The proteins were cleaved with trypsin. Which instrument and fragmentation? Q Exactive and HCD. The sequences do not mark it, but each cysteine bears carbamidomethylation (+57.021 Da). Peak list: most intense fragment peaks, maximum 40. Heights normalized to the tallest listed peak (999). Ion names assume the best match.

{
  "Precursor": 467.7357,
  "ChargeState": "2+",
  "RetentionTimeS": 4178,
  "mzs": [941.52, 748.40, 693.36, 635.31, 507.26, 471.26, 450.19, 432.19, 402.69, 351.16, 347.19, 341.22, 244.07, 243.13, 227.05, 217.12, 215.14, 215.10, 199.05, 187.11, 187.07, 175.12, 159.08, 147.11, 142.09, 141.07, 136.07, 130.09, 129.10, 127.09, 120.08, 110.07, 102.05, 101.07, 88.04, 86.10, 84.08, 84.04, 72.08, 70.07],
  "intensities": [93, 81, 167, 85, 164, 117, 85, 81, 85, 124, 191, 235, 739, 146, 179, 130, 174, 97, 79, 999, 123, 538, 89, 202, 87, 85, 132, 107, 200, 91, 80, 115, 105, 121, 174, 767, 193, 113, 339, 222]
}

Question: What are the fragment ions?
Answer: y1 (147.11); y4 (507.26); y5 (635.31); y6 (748.40); b2 (187.07); y1-H2O (129.10); y1-NH3 (130.09); a2 (159.08); imm(Q-NH3) (84.04); imm(K-NH3) (84.08); imm(L/I) (86.10); imm(D) (88.04); imm(Q) (101.07)

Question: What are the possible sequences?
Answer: ADLQTQMK, 0.99

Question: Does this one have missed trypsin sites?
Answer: Zero missed sites.

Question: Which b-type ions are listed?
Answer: b2.

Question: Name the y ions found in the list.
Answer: y1, y4, y5 and y6.

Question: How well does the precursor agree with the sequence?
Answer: Calculated m/z 467.7368 implies an error of -2.3 ppm.